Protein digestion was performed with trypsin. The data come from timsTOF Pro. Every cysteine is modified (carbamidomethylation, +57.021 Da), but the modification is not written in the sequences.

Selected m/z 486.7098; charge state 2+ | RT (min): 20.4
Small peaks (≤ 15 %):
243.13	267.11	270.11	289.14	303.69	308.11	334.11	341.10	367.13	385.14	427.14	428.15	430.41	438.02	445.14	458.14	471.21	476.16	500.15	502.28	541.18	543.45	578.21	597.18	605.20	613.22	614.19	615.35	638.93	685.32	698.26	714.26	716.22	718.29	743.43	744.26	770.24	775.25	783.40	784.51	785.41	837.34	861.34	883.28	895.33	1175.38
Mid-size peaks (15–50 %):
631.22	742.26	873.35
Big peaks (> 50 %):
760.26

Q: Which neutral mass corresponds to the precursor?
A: That works out to 971.405 Da: (m/z − 1.00728) × 2.

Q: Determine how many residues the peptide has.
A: Residues: 7.

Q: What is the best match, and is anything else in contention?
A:
- VLEWCEH | 0.98

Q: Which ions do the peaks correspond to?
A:
- 267.11: y2-18
- 427.14: y3-18
- 445.14: y3
- 476.16: EWC internal
- 605.20: EWCE internal
- 613.22: y4-18
- 631.22: y4
- 742.26: y5-18
- 760.26: y5
- 873.35: y6

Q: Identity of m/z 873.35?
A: Identity of m/z 873.35: y6 - the last 6 residues (LEWCEH), charge 1+.

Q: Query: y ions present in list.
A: y3, y4, y5 and y6.

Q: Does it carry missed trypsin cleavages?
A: No missed sites.

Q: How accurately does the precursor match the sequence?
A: m/z (calc) = 486.7158; error = -12.4 ppm.